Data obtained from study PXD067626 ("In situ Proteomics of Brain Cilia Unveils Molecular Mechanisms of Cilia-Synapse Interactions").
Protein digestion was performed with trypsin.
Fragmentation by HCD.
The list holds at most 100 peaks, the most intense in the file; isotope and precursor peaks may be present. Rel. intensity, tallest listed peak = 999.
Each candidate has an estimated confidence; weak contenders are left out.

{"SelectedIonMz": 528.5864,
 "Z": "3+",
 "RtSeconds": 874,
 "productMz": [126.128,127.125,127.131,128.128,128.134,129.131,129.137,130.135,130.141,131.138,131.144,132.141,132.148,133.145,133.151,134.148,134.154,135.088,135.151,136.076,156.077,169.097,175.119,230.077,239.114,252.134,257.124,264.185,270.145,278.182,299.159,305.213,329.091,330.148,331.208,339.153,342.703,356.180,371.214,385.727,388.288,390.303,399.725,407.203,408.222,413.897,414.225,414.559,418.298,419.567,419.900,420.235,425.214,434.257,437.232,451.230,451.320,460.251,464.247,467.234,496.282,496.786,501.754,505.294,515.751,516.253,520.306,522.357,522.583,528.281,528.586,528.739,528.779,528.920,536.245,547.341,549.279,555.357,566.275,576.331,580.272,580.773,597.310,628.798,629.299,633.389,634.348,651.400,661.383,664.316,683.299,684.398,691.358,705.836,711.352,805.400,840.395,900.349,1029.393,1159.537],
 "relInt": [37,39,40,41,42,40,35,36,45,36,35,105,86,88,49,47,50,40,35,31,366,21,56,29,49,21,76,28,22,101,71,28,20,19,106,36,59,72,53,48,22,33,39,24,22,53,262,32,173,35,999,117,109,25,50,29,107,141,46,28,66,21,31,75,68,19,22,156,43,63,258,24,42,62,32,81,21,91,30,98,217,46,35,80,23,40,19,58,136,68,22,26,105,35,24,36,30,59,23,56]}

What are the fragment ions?
y1 at 156.077, y2 at 257.124, y4 at 425.214, y6 at 683.299, y8 at 900.349, y9 at 1029.393, b1 at 418.298, b2 at 555.357, b2++ at 278.182, b3 at 684.398, b3++ at 342.703, b4++ at 371.214, b5++ at 451.230, b6++ at 515.751, b7 at 1159.537, b7++ at 580.272, b8++ at 628.798, b9++ at 664.316, y2-H2O at 239.114, y4-H2O at 407.203, y5-H2O at 536.245, b10-H2O++ at 705.836, a1 at 390.303, precursor-H2O+++ at 522.583, precursor+++ at 528.586, PAT-H2O internal at 252.134, PAT internal at 270.145, intact tag at 305.213, reporter at 126.128, reporter at 127.125, reporter at 127.131, reporter at 128.128, reporter at 128.134, reporter at 129.131, reporter at 129.137, reporter at 130.135, reporter at 130.141, reporter at 131.138, reporter at 131.144, reporter at 132.141, reporter at 132.148, reporter at 133.145, reporter at 133.151, reporter at 134.148, reporter at 134.154, reporter at 135.151, b6++ isotope at 516.253, precursor+++ isotope at 528.920, b7++ isotope at 580.773, b8++ isotope at 629.299

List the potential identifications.
(+304.21)-IHEGC(+57.02)EEPATH
Certainty: 0.99